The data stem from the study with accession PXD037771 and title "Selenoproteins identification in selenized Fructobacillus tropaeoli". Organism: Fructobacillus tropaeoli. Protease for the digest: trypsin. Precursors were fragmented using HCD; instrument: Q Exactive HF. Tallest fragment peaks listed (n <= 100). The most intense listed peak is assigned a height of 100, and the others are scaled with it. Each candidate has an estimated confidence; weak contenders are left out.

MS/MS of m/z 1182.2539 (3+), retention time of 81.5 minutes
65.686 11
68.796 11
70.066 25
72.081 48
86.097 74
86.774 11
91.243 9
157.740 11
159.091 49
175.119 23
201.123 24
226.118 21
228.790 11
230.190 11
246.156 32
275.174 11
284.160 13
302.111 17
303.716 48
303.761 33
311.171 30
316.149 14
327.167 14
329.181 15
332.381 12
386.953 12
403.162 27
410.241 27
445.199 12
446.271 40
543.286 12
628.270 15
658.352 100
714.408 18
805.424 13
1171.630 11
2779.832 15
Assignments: y1 +R at 175.119, y2 +A at 246.156, y4 +TV at 446.271, y6 +PD at 658.352, y7 +F at 805.424, b4 at 329.181, b6 +VD at 543.286, b4-H2O at 311.171, b5-H2O at 410.241, int VT at 201.123, int PQ at 226.118, int WD at 302.111, int TVD at 316.149, int PQT at 327.167, int TWD at 403.162, int PQTWD at 628.270, P immonium at 70.066, V immonium at 72.081, L/I immonium at 86.097, W immonium at 159.091
Hits: {"AGVTVDEGQISLDDPQTWDIVTTLANFPDTVAR": "60%", "other": "40%"}
Precursor neutral mass: 3543.740 Da